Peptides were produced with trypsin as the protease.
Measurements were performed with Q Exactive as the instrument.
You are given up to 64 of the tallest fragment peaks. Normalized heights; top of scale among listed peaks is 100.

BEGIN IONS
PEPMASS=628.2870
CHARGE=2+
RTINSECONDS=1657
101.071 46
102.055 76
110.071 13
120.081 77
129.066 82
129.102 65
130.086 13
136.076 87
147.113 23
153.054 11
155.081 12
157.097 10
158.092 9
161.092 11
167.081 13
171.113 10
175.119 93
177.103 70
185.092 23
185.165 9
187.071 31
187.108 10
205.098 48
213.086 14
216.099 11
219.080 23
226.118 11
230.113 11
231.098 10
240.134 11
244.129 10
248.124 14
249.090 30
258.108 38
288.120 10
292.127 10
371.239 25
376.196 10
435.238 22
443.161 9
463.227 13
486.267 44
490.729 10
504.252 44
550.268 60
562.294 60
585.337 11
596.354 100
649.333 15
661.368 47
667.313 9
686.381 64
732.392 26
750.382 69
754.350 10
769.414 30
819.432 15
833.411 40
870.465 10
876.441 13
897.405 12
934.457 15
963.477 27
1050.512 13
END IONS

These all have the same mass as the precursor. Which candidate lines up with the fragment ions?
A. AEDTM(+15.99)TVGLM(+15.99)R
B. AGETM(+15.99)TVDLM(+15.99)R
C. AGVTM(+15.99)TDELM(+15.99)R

Answer: B
Number of matched b and y ions: 2 for A, 7 for B and 3 for C.

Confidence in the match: 0.99
Peak identities: 175.119 [y1+], 129.066 [b2+], 102.055 [imm. E], 750.382 [y6+], 686.381 [y6-CH4SO+], 550.268 [y4+], 101.071 [a2+], 486.267 [y4-CH4SO+], 258.108 [b3+], 371.239 [y3-CH4SO+], 435.238 [y3+], 649.333 [y5+], 230.113 [a3+], 585.337 [y5-CH4SO+], 490.729 [y8-H2O++], 288.120 [GET internal], 158.092 [y1-NH3+]